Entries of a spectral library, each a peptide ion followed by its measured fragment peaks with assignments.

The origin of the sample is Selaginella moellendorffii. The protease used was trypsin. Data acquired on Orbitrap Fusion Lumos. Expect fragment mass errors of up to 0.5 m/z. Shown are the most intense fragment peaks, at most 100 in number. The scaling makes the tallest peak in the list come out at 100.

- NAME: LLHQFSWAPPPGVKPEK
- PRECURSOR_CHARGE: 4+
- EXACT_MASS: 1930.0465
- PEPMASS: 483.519
m/z & I(rel) & ion \\
983.7 & 2 &  \\
912.7 & 2 &  \\
871.7 & 1 &  \\
870.5 & 2 &  \\
854.6 & 2 &  \\
852.7 & 2 &  \\
851.7 & 1 &  \\
838.8 & 2 &  \\
824.6 & 2 &  \\
823.8 & 3 &  \\
797.7 & 2 &  \\
763.6 & 1 &  \\
754.6 & 2 &  \\
752.7 & 1 &  \\
739.6 & 3 &  \\
727.6 & 2 & b6 M+1 \\
726.5 & 4 & b6 \\
711.5 & 1 &  \\
710.5 & 2 &  \\
708.7 & 1 &  \\
647.2 & 2 & y12 2+ \\
641.6 & 1 &  \\
640.5 & 1 &  \\
639.6 & 4 &  \\
612.6 & 1 &  \\
611.5 & 2 &  \\
609.6 & 2 &  \\
608.5 & 5 &  \\
604.5 & 3 &  \\
603.6 & 19 & y11 2+ \\
601.7 & 2 &  \\
600.6 & 1 &  \\
598.6 & 1 &  \\
596.1 & 1 &  \\
595.4 & 2 &  \\
594.2 & 2 &  \\
589.8 & 2 &  \\
586.1 & 2 &  \\
582.4 & 6 & y5-H2O \\
580.5 & 1 &  \\
569.2 & 3 &  \\
563.3 & 1 &  \\
561.7 & 2 &  \\
553.2 & 2 &  \\
552.4 & 1 &  \\
547.3 & 1 &  \\
520.4 & 1 &  \\
511.6 & 5 &  \\
510.6 & 24 & y10 2+ \\
496.4 & 2 &  \\
495.4 & 5 &  \\
492.5 & 2 &  \\
477.1 & 2 &  \\
476.0 & 9 &  \\
475.0 & 100 & y9 2+ \\
473.7 & 4 &  \\
472.4 & 2 &  \\
471.6 & 2 &  \\
470.0 & 6 &  \\
469.1 & 3 &  \\
468.1 & 2 &  \\
467.1 & 2 &  \\
466.0 & 6 &  \\
465.2 & 3 &  \\
463.4 & 1 &  \\
462.5 & 2 &  \\
460.9 & 1 &  \\
457.0 & 10 & b7 2+ \\
456.0 & 1 &  \\
454.1 & 2 &  \\
448.4 & 2 &  \\
447.6 & 5 &  \\
444.0 & 1 &  \\
443.1 & 5 &  \\
436.0 & 2 &  \\
435.1 & 2 &  \\
434.1 & 2 &  \\
432.0 & 1 &  \\
427.4 & 2 &  \\
426.5 & 5 & y8 2+ \\
420.9 & 1 &  \\
420.1 & 5 &  \\
402.9 & 9 & y11 3+ \\
401.6 & 1 &  \\
398.0 & 1 &  \\
397.0 & 2 &  \\
391.3 & 2 &  \\
382.5 & 5 &  \\
377.8 & 1 &  \\
376.4 & 1 &  \\
370.5 & 2 &  \\
364.0 & 8 &  \\
355.2 & 1 &  \\
354.5 & 1 &  \\
352.9 & 1 &  \\
349.7 & 2 &  \\
340.8 & 9 & y10 3+ \\
317.0 & 7 &  \\
306.0 & 1 &  \\
304.9 & 1 &  \\
How sure: 99%

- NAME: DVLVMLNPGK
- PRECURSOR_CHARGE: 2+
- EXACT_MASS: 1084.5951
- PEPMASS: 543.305
m/z & I(rel) & ion \\
886.6 & 8 &  \\
872.7 & 15 & y8 M+1 \\
871.8 & 34 & y8 \\
858.7 & 8 &  \\
850.7 & 15 &  \\
843.7 & 10 &  \\
842.7 & 7 &  \\
796.7 & 7 &  \\
786.6 & 11 &  \\
785.7 & 17 & b7 \\
784.9 & 9 &  \\
769.7 & 10 &  \\
759.5 & 32 &  \\
758.6 & 46 & y7 \\
757.7 & 7 &  \\
753.8 & 10 &  \\
741.9 & 8 &  \\
734.5 & 9 &  \\
730.0 & 7 &  \\
723.9 & 10 &  \\
721.4 & 8 &  \\
715.3 & 11 &  \\
714.4 & 9 &  \\
710.7 & 7 &  \\
707.6 & 11 &  \\
706.7 & 10 &  \\
692.4 & 10 &  \\
686.6 & 19 &  \\
685.7 & 15 &  \\
684.1 & 27 &  \\
681.3 & 11 &  \\
677.1 & 16 &  \\
676.2 & 8 &  \\
675.0 & 7 &  \\
672.6 & 10 & b6 M+1 \\
671.5 & 44 & b6 \\
668.2 & 7 &  \\
666.4 & 7 &  \\
664.8 & 8 &  \\
663.7 & 8 &  \\
660.5 & 22 & y6 M+1 \\
659.6 & 70 & y6 \\
658.9 & 8 &  \\
653.6 & 14 & b6-H2O \\
648.3 & 10 &  \\
644.6 & 12 &  \\
642.3 & 7 &  \\
614.2 & 12 &  \\
610.6 & 7 &  \\
607.9 & 9 &  \\
597.6 & 10 &  \\
594.4 & 9 &  \\
586.7 & 7 &  \\
572.4 & 7 &  \\
568.5 & 8 &  \\
557.8 & 8 &  \\
537.1 & 11 &  \\
534.5 & 100 & precursor-H2O 2+ \\
533.5 & 45 &  \\
531.5 & 22 &  \\
530.6 & 33 &  \\
529.5 & 28 &  \\
528.4 & 41 & y5 \\
527.6 & 15 &  \\
526.6 & 22 &  \\
525.5 & 37 &  \\
524.4 & 15 &  \\
521.7 & 80 &  \\
519.4 & 8 &  \\
518.4 & 8 &  \\
517.1 & 15 &  \\
514.6 & 18 &  \\
513.4 & 10 &  \\
512.7 & 14 &  \\
511.2 & 11 &  \\
510.4 & 10 &  \\
504.4 & 8 &  \\
503.4 & 7 &  \\
499.8 & 9 &  \\
497.8 & 10 &  \\
495.0 & 9 &  \\
482.6 & 9 &  \\
474.5 & 11 &  \\
473.5 & 12 &  \\
470.1 & 8 &  \\
466.5 & 20 &  \\
451.1 & 7 &  \\
450.3 & 8 &  \\
436.1 & 17 &  \\
428.3 & 13 & b4 M+1 \\
427.5 & 36 & b4 \\
425.5 & 12 &  \\
416.7 & 7 &  \\
415.3 & 29 & y4 \\
406.2 & 8 &  \\
390.2 & 11 &  \\
328.1 & 24 &  \\
327.2 & 7 &  \\
301.4 & 10 & y3 \\
215.1 & 7 & b2 \\
How sure: 99%

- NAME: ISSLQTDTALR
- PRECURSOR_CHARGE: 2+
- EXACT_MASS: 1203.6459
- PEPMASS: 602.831
m/z & I(rel) & ion \\
1091.8 & 5 &  \\
1034.7 & 5 &  \\
1030.8 & 5 & b10 \\
1005.7 & 6 & y9 M+1 \\
1004.7 & 19 & y9 \\
993.6 & 26 &  \\
933.7 & 9 &  \\
928.8 & 5 &  \\
917.7 & 8 &  \\
912.7 & 5 &  \\
911.8 & 8 &  \\
899.6 & 4 &  \\
877.7 & 9 &  \\
876.7 & 6 &  \\
840.5 & 6 &  \\
839.5 & 14 &  \\
838.6 & 8 &  \\
837.5 & 10 &  \\
835.6 & 12 &  \\
834.6 & 23 &  \\
829.5 & 6 &  \\
828.5 & 9 & b8-H2O \\
820.6 & 8 &  \\
810.6 & 7 &  \\
805.5 & 15 & y7 M+1 \\
804.5 & 36 & y7 \\
779.3 & 15 &  \\
777.7 & 9 &  \\
758.7 & 8 &  \\
757.6 & 11 &  \\
745.8 & 5 &  \\
741.8 & 4 &  \\
722.7 & 4 &  \\
707.6 & 6 &  \\
706.6 & 8 &  \\
697.6 & 7 &  \\
692.3 & 5 &  \\
686.3 & 5 &  \\
677.6 & 10 & y6 M+1 \\
676.5 & 25 & y6 \\
648.4 & 5 &  \\
641.3 & 4 &  \\
630.7 & 4 &  \\
619.1 & 5 &  \\
596.3 & 7 &  \\
595.2 & 14 &  \\
594.1 & 100 & precursor-H2O 2+ \\
593.2 & 57 &  \\
591.5 & 12 &  \\
590.7 & 13 &  \\
589.6 & 5 &  \\
588.2 & 7 &  \\
587.2 & 11 &  \\
586.2 & 5 &  \\
585.4 & 25 &  \\
584.6 & 30 &  \\
583.6 & 6 &  \\
581.8 & 10 &  \\
580.5 & 6 &  \\
577.5 & 5 &  \\
576.5 & 5 & y5 M+1 \\
575.5 & 12 & y5 \\
571.6 & 4 &  \\
570.7 & 8 &  \\
569.5 & 5 &  \\
568.5 & 4 &  \\
567.5 & 5 &  \\
566.5 & 5 &  \\
565.6 & 5 &  \\
554.1 & 7 &  \\
550.4 & 9 &  \\
546.6 & 10 & y10 2+ \\
545.5 & 5 &  \\
544.4 & 5 &  \\
539.1 & 8 &  \\
538.0 & 12 &  \\
537.1 & 6 &  \\
529.2 & 15 & b5 \\
519.4 & 7 &  \\
518.0 & 18 &  \\
512.2 & 4 &  \\
505.9 & 5 &  \\
502.7 & 5 &  \\
500.5 & 5 &  \\
497.4 & 4 &  \\
494.0 & 35 & y9-H2O 2+ \\
488.3 & 7 &  \\
485.1 & 5 &  \\
479.5 & 6 &  \\
464.5 & 4 &  \\
460.4 & 6 & y4 \\
448.3 & 6 &  \\
439.0 & 5 &  \\
432.2 & 4 &  \\
428.4 & 4 &  \\
383.3 & 7 & b4-H2O \\
377.3 & 8 &  \\
375.3 & 6 &  \\
316.3 & 5 &  \\
288.3 & 5 &  \\
How sure: 99%

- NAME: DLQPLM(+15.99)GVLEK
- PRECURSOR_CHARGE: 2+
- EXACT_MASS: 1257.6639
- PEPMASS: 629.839
m/z & I(rel) & ion \\
1031.9 & 3 &  \\
1030.9 & 6 &  \\
1028.8 & 4 &  \\
1027.7 & 3 &  \\
903.7 & 37 & y8 M+1 \\
902.7 & 100 & y8 \\
887.8 & 5 &  \\
870.7 & 6 & b8 \\
865.7 & 6 &  \\
837.8 & 3 &  \\
817.6 & 3 &  \\
816.8 & 5 &  \\
814.3 & 3 &  \\
812.7 & 5 &  \\
811.8 & 6 &  \\
806.2 & 3 & y7 M+1 \\
805.3 & 13 & y7 \\
784.6 & 2 &  \\
778.7 & 4 &  \\
772.7 & 3 &  \\
770.1 & 3 &  \\
763.8 & 3 &  \\
757.2 & 4 &  \\
756.3 & 4 &  \\
755.3 & 4 &  \\
752.6 & 3 &  \\
751.6 & 8 &  \\
750.5 & 3 &  \\
749.4 & 5 &  \\
741.3 & 5 &  \\
737.6 & 3 &  \\
735.9 & 3 &  \\
733.1 & 4 &  \\
727.0 & 4 &  \\
714.4 & 4 & b6 \\
711.5 & 3 &  \\
705.5 & 3 &  \\
703.5 & 5 &  \\
697.5 & 3 &  \\
695.3 & 5 &  \\
689.9 & 3 &  \\
673.7 & 3 &  \\
669.0 & 3 &  \\
654.6 & 3 &  \\
653.8 & 3 &  \\
622.3 & 5 &  \\
621.1 & 44 & precursor-H2O 2+ \\
620.2 & 28 &  \\
618.7 & 10 &  \\
617.7 & 9 &  \\
616.8 & 4 &  \\
615.7 & 4 &  \\
614.6 & 3 &  \\
613.5 & 5 &  \\
612.6 & 16 &  \\
611.5 & 14 &  \\
609.9 & 3 &  \\
609.0 & 7 &  \\
608.1 & 5 &  \\
607.1 & 5 &  \\
605.3 & 3 &  \\
604.0 & 3 &  \\
603.3 & 3 &  \\
602.1 & 3 &  \\
598.2 & 5 &  \\
595.1 & 5 &  \\
592.1 & 3 &  \\
590.3 & 5 &  \\
589.4 & 4 &  \\
588.1 & 4 &  \\
580.1 & 3 &  \\
577.5 & 4 &  \\
576.5 & 3 &  \\
575.3 & 3 &  \\
574.3 & 3 &  \\
573.5 & 6 &  \\
572.7 & 20 & y10 2+ \\
571.6 & 3 &  \\
563.7 & 4 &  \\
559.5 & 7 &  \\
555.2 & 8 &  \\
553.9 & 3 &  \\
549.4 & 3 & b5-H2O \\
547.8 & 3 &  \\
545.5 & 5 &  \\
542.3 & 3 &  \\
520.4 & 3 &  \\
516.0 & 31 & y9 2+ \\
515.2 & 6 &  \\
514.0 & 3 &  \\
513.2 & 6 &  \\
507.5 & 12 &  \\
506.7 & 3 &  \\
503.6 & 4 &  \\
452.1 & 6 &  \\
389.4 & 3 & y3 \\
357.2 & 10 & b3 \\
304.3 & 37 &  \\
229.0 & 6 &  \\
201.2 & 3 & a2 \\
How sure: 90%